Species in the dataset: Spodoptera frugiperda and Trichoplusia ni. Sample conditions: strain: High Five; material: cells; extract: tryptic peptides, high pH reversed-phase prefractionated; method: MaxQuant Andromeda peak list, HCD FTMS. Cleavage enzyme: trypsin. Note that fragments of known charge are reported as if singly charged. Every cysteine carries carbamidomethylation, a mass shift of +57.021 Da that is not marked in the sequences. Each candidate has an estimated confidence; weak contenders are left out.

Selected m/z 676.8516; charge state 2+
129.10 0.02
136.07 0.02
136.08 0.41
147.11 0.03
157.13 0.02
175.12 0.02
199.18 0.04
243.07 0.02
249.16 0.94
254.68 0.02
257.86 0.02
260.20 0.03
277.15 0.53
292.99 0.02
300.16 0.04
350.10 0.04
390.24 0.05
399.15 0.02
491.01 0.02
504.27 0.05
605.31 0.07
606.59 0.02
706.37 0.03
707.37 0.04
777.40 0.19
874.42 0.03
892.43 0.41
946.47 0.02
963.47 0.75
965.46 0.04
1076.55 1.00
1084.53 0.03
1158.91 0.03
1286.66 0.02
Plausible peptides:
1) YIIAN[Deamidated]ATTDELK: 0.99
Chemical formula: C60H97N13O22 | Monoisotopic mass: 1351.6871 Da | Error: +1.1 ppm | Intensity explained: 91% | Cleavages seen: 9 of 11 | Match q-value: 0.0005 | Measured neutral mass: 1351.689 Da
Ions assigned: {"147.11": "y1", "260.20": "y2", "504.27": "y4", "605.31": "y5", "706.37": "y6", "777.40": "y7", "892.43": "y8", "963.47": "y9", "1076.55": "y10", "277.15": "b2", "390.24": "b3", "129.10": "y1-18", "874.42": "y8-18", "249.16": "a2", "300.16": "int IAN[Deamidated]", "136.08": "imm. Y"}